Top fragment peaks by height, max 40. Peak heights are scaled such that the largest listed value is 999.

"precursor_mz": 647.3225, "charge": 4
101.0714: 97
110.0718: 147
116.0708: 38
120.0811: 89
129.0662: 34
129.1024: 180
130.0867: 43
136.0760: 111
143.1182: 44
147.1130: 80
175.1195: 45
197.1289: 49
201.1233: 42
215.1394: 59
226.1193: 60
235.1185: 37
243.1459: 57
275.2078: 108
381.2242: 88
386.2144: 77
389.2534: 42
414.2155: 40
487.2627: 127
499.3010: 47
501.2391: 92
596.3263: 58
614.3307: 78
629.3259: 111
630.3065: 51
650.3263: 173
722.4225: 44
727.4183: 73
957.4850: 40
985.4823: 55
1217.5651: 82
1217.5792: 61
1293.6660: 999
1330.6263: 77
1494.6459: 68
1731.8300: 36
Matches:
- IYHSLIQSGADAITMGNHTWDKK, probability 0.90
Mods: none | Elemental formula: C114H176N32O35S | Backbone bonds with an ion: 9 of 22 | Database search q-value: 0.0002 | Neutral mass: 2585.261 Da | Stretches of unproven order: I1-H3, S8-I13, T14-M15, G16-D21
Fragment ions: 129.1024 is y1-18, 110.0718 is Imm-H, 136.0760 is Imm-Y, 275.2078 is y2, 101.0714 is Imm-Q, 501.2391 is b4, 147.1130 is y1, 614.3307 is b5, 386.2144 is a3, 727.4183 is b6, 1217.5792 is y10, 596.3263 is b5-18, 985.4823 is y8, 130.0867 is y1-17, 414.2155 is b3, 1731.8300 is y16

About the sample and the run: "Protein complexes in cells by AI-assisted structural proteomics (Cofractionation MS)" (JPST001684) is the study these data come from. Organism(s): Bacillus subtilis subsp. subtilis str. 168. Conditions of this sample: strain: 168. The sample was digested using trypsin. The measurements were made on Q Exactive.